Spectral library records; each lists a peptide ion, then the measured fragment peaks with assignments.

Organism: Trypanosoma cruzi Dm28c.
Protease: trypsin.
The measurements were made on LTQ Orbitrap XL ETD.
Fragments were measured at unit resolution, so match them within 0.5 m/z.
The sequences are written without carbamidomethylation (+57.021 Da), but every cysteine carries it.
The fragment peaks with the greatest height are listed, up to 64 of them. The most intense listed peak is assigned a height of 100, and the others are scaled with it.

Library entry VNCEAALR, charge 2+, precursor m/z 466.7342
175.11	11	y1
197.08	8	b2-NH3
214.13	21	b2
271.14	10	?
285.16	6	?
288.20	21	y2
294.25	6	?
295.27	8	?
296.31	7	?
312.17	25	?
313.19	30	?
314.22	6	?
329.12	5	?
330.17	7	?
331.16	6	?
341.24	6	y3-H2O
343.31	7	?
346.16	11	a3
347.25	14	?
351.26	7	?
357.27	8	b3-NH3
359.31	39	y3
360.33	31	?
361.21	7	?
367.20	5	?
373.44	6	?
374.23	22	b3
375.24	6	b3 iso1
379.41	12	?
380.30	10	?
381.16	6	?
387.53	6	?
389.50	13	?
390.32	11	?
391.34	8	?
395.32	16	?
403.37	8	?
404.30	5	?
408.45	7	?
412.45	8	?
417.34	50	y7++
420.25	6	?
421.27	15	?
422.20	9	?
423.17	6	?
430.31	54	y4
431.28	16	y4 iso1
432.27	8	?
435.08	7	?
435.97	6	?
437.36	6	?
438.25	14	?
439.34	11	?
440.38	8	?
503.33	7	b4
557.29	10	b5-NH3
559.42	47	y5
560.45	10	y5 iso1
628.33	10	b6-NH3
660.48	8	?
719.44	100	y6
720.51	18	y6 iso1
833.58	10	y7
844.45	5	?
Confidence in the match: 99%